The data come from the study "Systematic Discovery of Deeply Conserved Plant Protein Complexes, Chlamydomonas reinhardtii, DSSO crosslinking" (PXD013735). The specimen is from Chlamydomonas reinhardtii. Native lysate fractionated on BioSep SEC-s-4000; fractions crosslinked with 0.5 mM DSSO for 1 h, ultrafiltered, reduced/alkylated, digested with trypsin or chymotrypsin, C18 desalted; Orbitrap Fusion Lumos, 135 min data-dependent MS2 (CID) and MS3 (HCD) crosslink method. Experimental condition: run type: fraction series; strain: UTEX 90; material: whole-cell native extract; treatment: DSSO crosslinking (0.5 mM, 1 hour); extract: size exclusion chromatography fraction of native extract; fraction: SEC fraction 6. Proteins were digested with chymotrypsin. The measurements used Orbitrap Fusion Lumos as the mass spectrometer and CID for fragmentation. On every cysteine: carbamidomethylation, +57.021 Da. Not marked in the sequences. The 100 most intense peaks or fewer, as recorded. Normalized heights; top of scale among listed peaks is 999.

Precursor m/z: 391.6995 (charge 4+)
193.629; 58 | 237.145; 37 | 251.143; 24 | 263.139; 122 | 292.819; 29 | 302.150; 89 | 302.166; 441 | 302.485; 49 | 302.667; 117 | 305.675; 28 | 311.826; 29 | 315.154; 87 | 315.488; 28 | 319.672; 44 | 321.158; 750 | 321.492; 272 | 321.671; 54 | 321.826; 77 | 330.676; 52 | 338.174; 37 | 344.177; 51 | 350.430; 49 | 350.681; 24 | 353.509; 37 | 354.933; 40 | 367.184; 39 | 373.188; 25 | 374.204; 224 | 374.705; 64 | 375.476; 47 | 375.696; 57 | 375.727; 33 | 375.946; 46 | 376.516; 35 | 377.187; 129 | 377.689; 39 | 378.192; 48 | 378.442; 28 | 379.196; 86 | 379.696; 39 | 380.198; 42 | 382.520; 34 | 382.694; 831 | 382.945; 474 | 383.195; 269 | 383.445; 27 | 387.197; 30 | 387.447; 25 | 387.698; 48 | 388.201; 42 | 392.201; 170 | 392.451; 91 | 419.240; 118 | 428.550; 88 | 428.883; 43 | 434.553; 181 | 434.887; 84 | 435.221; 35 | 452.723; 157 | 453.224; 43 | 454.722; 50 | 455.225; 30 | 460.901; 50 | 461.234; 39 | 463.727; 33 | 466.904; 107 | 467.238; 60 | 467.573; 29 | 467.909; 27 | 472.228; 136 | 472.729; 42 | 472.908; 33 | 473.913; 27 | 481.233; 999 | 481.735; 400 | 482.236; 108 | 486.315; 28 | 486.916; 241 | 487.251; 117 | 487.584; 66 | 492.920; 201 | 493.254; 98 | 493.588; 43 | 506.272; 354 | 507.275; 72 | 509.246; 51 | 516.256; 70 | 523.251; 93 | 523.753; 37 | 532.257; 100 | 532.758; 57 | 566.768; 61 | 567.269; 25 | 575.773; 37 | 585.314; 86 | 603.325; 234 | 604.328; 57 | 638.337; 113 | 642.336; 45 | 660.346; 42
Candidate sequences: {"SGRISHHEGPSRPF": "99%"}
Modified residues: none
Monoisotopic mass: 1562.7702 Da
Explained intensity: 62%
Bonds covered: 10 of 13
Source protein: Uncharacterized protein (CHLRE_10g452350v5, A8I017)
Order not fixed by the main ion series: G2-I4, H7-E8
Matched peaks: {"251.143": "b5^2", "263.139": "y2", "302.150": "b8^3", "302.166": "y5^2", "302.485": "b8^3 iso1", "302.667": "y5^2 iso1", "319.672": "b6^2", "321.158": "b9^3", "321.492": "b9^3 iso1", "321.671": "y6-18^2", "321.826": "b9^3 iso2", "330.676": "y6^2", "353.509": "b10^3", "379.196": "b7-18^2", "379.696": "b7-18^2 iso1", "382.520": "b11^3", "387.197": "prec-18^4", "387.447": "prec-17^4", "419.240": "y3", "434.553": "b12^3", "434.887": "b12^3 iso1", "435.221": "b12^3 iso2", "452.723": "b8^2", "453.224": "b8^2 iso1", "454.722": "y8-18^2", "455.225": "y8-18^2 iso1", "463.727": "y8^2", "466.904": "b13^3", "467.238": "b13^3 iso1", "467.573": "b13^3 iso2", "467.909": "b13^3 iso3", "472.228": "b9-18^2", "472.729": "b9-18^2 iso1", "481.233": "b9^2", "481.735": "b9^2 iso1", "482.236": "b9^2 iso2", "492.920": "y13^3", "493.254": "y13^3 iso1", "493.588": "y13^3 iso2", "506.272": "y4", "507.275": "y4 iso1", "523.251": "y9-18^2", "523.753": "y9-18^2 iso1", "532.257": "y9^2", "532.758": "y9^2 iso1", "566.768": "y10-18^2", "567.269": "y10-18^2 iso1", "575.773": "y10^2", "585.314": "y5-18", "603.325": "y5", "604.328": "y5 iso1", "638.337": "b6", "642.336": "y6-18", "660.346": "y6"}